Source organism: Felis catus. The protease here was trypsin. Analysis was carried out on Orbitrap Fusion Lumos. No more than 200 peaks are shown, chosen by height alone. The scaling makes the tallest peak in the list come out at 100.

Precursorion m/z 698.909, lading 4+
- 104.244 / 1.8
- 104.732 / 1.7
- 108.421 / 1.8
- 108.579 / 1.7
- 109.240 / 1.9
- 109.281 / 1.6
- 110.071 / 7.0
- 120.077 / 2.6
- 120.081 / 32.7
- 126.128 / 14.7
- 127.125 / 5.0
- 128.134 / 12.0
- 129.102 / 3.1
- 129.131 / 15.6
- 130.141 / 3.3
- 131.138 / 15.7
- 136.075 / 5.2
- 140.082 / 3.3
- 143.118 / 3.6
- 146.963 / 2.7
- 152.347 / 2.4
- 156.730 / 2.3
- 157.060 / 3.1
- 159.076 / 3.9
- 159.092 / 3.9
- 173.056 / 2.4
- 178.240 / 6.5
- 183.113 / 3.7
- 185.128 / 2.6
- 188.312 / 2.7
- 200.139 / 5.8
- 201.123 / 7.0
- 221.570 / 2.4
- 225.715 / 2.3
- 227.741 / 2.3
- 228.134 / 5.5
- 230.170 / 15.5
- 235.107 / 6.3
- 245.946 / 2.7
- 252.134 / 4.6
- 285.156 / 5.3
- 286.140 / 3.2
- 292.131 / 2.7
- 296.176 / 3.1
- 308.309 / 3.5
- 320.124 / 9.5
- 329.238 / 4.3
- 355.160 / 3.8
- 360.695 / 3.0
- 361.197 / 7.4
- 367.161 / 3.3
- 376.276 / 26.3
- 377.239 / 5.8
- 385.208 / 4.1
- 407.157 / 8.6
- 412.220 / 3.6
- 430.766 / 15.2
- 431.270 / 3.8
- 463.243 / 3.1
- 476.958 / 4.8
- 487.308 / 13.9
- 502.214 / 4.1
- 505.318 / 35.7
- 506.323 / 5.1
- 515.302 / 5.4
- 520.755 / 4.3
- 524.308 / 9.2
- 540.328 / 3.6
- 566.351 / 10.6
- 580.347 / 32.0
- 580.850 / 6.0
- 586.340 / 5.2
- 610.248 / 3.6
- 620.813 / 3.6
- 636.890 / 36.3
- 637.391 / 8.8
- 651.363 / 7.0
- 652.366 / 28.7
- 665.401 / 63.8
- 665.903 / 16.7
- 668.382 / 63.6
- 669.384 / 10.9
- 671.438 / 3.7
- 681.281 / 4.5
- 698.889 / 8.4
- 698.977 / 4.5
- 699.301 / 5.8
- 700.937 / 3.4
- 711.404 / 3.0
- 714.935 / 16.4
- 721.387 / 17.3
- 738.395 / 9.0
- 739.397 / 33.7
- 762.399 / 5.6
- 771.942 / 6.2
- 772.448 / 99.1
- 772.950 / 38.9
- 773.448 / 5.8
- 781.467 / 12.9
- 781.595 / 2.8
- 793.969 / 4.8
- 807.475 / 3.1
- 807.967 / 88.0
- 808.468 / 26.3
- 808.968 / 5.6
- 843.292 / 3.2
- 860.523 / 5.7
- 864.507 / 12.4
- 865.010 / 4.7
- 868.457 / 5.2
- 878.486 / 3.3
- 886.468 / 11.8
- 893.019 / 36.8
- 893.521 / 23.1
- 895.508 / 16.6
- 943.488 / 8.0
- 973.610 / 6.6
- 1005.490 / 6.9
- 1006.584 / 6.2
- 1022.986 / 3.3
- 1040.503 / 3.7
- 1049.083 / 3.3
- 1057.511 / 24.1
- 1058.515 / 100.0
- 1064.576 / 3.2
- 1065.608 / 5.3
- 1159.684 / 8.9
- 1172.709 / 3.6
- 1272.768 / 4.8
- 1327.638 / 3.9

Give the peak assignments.
- y1+, 376.276
- y2+, 505.318
- y3+, 668.382
- y4+, 781.467
- y5+, 895.508
- y7+, 1065.608
- b4+, 860.523
- b4++, 430.766
- b5+, 973.610
- b5++, 487.308
- b6+, 1159.684
- b6++, 580.347
- b7+, 1272.768
- b7++, 636.890
- b8++, 665.401
- b9++, 714.935
- b10++, 772.448
- b11++, 807.967
- b12++, 864.507
- b13++, 893.019
- b15++, 1006.584
- y5-NH3+, 878.486
- y7-H2O++, 524.308
- internal GT, 159.076
- internal AL, 185.128
- internal LN-CO, 200.139
- internal LN, 228.134
- internal GLN, 285.156
- internal VDA, 286.140
- internal LGVD, 385.208
- Y immonium, 136.075
- W immonium, 159.092
- whole tag, 230.170
- tag reporter, 126.128
- tag reporter, 127.125
- tag reporter, 128.134
- tag reporter, 129.131
- tag reporter, 130.141
- tag reporter, 131.138
- b4++ isotope, 431.270
- y2+ isotope, 506.323
- b6++ isotope, 580.850
- b7++ isotope, 637.391
- b8++ isotope, 665.903
- y3+ isotope, 669.384
- b10++ isotope, 772.950
- b10++ 2nd isotope, 773.448
- b11++ isotope, 808.468
- b11++ 2nd isotope, 808.968
- b12++ isotope, 865.010
- b13++ isotope, 893.521

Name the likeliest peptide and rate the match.
[TMT6plex]-K[TMT6plex]GTDLWLGVDALGLNIYEK[TMT6plex], probability 0.99

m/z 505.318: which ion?
The ion observed at m/z 505.318 is y2+. It represents the last 2 residues (EK), charge 1+.

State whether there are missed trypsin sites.
Cleavage was missed after K1, for a total of 1.